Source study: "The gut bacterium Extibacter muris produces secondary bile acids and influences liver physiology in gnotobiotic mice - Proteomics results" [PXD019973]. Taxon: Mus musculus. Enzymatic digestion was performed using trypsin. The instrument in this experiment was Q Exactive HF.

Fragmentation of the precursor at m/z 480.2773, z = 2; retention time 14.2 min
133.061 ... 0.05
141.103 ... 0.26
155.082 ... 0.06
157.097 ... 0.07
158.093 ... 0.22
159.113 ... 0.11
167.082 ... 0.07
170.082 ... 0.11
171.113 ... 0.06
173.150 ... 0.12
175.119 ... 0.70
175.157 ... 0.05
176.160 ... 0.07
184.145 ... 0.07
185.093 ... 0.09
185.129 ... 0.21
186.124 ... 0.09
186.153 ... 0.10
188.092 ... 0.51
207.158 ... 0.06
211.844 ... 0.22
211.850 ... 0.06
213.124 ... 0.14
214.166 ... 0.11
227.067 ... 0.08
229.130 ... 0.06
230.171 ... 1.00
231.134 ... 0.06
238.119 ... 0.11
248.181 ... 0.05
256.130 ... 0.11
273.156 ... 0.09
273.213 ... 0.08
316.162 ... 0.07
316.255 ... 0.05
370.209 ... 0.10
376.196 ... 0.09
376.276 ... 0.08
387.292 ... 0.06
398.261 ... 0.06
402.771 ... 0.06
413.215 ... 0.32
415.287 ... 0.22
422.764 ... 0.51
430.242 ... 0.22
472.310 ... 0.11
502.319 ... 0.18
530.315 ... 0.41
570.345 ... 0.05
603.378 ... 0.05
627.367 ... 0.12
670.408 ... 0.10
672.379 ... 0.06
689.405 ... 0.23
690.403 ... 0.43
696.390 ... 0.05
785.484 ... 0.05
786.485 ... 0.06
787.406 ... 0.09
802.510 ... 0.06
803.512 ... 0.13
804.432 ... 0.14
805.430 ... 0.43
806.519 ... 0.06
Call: DGK[TMT6plex]PSAR
Match probability: 90%
Mods: a TMT 6/10/11-plex tag on K3
Molecular formula: C37[13C]4H71N12[15N]O13
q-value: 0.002
Protein's organism: Mus musculus
Residues whose order the peaks leave open: G2-K3, S5-A6
Identified fragments: {"158.09": "y(1)-NH3", "175.12": "y(1)", "229.13": "y(2)-NH3", "230.17": "intact tag", "238.12": "int PSA-H2O", "256.13": "int PSA", "316.16": "y(3)-NH3", "413.22": "y(4)-NH3", "422.76": "y(6)²⁺", "430.24": "y(4)", "502.32": "a(3)", "530.32": "b(3)", "627.37": "b(4)", "696.39": "b(5)-H2O"}